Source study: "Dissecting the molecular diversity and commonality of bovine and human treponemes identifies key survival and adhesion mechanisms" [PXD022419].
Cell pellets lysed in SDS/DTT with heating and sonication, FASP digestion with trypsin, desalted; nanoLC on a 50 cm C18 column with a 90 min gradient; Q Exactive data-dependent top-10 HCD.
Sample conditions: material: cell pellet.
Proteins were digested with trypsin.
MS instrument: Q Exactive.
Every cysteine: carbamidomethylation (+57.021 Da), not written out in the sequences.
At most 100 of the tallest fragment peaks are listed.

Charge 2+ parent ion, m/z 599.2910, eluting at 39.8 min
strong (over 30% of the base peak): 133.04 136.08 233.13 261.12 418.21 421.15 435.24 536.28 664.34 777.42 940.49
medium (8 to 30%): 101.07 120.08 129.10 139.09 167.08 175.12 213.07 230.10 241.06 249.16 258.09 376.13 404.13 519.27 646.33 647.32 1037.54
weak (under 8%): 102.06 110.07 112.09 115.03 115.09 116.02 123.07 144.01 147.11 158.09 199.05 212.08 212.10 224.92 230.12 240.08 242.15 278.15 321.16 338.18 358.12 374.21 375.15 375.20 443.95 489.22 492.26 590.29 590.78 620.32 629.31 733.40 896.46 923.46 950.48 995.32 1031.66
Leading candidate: CPYLQTPYR
Certainty: 0.99
Mods: only the fixed ones; Molecular formula: C54H80N14O15S; Monoisotopic mass: 1196.5648 Da; Precursor error: +2.2 ppm; Intensity explained: 78%; Cleavages seen: 8 of 8; Measured neutral mass: 1196.567 Da; Residues the ladder does not order: none
Explained peaks: 940.49 = y7 | 777.42 = y6 | 664.34 = y5 | 136.08 = imm. Y | 421.15 = b3 | 233.13 = int. PY-CO | 133.04 = a1 | 536.28 = y4 | 261.12 = int. PY | 418.21 = y3-NH3 | 435.24 = y3 | 175.12 = y1 | 1037.54 = y8 | 647.32 = y5-NH3 | 230.10 = a2 | 646.33 = y5-H2O | 101.07 = imm. Q | 258.09 = b2 | 240.08 = b2-H2O | 158.09 = y1-NH3 | 242.15 = int. LQ | 212.10 = int. QT-H2O | 321.16 = y2-NH3 | 230.12 = int. QT | 590.29 = precursor-H2O 2+ | 923.46 = y7-NH3 | 374.21 = int. PYL | 338.18 = y2 | 112.09 = imm. R-NH3